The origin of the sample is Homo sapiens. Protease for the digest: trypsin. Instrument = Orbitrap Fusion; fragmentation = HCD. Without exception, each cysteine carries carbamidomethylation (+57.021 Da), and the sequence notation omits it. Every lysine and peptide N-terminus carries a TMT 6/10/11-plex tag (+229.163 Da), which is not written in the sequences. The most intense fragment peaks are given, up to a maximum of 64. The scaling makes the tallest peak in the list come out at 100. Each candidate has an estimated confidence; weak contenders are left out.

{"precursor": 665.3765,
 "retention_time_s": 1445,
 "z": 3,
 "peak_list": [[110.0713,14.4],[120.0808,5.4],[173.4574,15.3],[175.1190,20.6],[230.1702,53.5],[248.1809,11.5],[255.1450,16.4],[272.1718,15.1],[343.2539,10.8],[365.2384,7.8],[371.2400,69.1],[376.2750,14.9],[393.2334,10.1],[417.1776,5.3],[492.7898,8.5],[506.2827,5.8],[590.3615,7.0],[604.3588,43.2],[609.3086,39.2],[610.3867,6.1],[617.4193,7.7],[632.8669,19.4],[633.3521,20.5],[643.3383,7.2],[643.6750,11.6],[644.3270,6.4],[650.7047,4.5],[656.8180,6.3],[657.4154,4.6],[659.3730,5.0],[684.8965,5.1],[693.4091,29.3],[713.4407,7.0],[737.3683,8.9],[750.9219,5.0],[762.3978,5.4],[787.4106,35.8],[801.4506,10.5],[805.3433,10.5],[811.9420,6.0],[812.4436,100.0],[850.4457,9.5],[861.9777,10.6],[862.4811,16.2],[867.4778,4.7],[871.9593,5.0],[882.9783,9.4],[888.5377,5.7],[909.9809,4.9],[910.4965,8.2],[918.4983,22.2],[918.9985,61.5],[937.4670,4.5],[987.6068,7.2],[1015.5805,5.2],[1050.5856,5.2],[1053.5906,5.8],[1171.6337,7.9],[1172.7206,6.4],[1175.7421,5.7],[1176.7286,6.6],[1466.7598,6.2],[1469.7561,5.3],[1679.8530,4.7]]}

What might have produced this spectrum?
YTDQLKPFGDVPR
Certainty: 99%
Other candidates: none

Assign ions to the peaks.
imm(F) (120.0808); y1+ (175.1190); intact tag (230.1702); y2-NH3+ (255.1450); y2+ (272.1718); a1+ (365.2384); y3+ (371.2400); b1+ (393.2334); int PFGD (417.1776); b6++ (604.3588); b3+ (609.3086); precursor-H2O+++ (659.3730); y10-NH3++ (684.8965); y10++ (693.4091); b4+ (737.3683); y11++ (750.9219); y7+ (787.4106); y12++ (801.4506); b10++ (812.4436); b5+ (850.4457); b11++ (861.9777); b11++ iso1 (862.4811); b12++ (910.4965)

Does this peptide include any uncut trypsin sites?
Zero missed sites.

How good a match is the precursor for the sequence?
Error in ppm: +1.9 (calculated m/z 665.3752).

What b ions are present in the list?
b1, b3, b4, b5, b6, b10, b11 and b12.

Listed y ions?
y1, y2, y3, y7, y10, y11 and y12.